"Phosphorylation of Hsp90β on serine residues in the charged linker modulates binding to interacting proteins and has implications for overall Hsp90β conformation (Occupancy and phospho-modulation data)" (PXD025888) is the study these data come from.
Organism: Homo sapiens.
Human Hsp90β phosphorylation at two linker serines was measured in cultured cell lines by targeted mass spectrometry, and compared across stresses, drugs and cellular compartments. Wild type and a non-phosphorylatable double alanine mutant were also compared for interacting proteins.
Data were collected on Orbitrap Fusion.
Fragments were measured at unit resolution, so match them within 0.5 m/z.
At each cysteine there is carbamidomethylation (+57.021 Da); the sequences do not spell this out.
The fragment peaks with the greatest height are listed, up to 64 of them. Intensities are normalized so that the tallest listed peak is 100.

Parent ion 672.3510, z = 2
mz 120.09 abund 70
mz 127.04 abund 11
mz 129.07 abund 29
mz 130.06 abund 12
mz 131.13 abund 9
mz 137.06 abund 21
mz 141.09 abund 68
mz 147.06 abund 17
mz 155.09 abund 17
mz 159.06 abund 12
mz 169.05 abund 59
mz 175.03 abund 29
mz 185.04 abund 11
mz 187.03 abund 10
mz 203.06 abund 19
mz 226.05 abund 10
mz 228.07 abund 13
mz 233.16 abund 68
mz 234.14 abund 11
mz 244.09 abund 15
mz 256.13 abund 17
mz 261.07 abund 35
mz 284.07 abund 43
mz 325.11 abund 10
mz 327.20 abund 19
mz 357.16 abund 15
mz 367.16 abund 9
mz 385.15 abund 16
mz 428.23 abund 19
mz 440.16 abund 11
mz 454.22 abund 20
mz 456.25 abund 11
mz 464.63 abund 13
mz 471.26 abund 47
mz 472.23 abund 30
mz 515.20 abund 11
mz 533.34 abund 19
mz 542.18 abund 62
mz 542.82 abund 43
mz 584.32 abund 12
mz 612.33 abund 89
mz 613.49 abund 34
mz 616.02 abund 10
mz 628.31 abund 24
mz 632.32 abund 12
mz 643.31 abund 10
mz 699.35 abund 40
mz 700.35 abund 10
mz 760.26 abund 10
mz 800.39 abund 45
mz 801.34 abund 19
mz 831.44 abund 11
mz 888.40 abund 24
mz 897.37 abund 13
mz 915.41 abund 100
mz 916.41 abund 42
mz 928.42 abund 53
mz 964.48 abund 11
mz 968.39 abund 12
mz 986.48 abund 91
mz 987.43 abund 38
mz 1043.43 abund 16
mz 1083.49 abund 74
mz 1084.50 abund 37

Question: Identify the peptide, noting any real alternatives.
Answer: LFPADTSPSTATK[Label:13C(6)15N(2)]
How sure: 99%

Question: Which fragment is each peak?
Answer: imm F (120.09); y1-H2O (137.06); y1 (155.09); a2 (233.16); y2 (256.13); b2 (261.07); y3 (327.20); y4 (428.23); y5 (515.20); y11^2 (542.18); y6 (612.33); y6 iso1 (613.49); y12^2 (616.02); y7 (699.35); y7 iso1 (700.35); y8 (800.39); y8 iso1 (801.34); a9 (888.40); y9-H2O (897.37); y9 (915.41); y10 (986.48); y10 iso1 (987.43); y11 (1083.49); y11 iso1 (1084.50)

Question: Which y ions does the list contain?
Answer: y1, y2, y3, y4, y5, y6, y7, y8, y9, y10, y11 and y12.

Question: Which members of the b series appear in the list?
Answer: b2.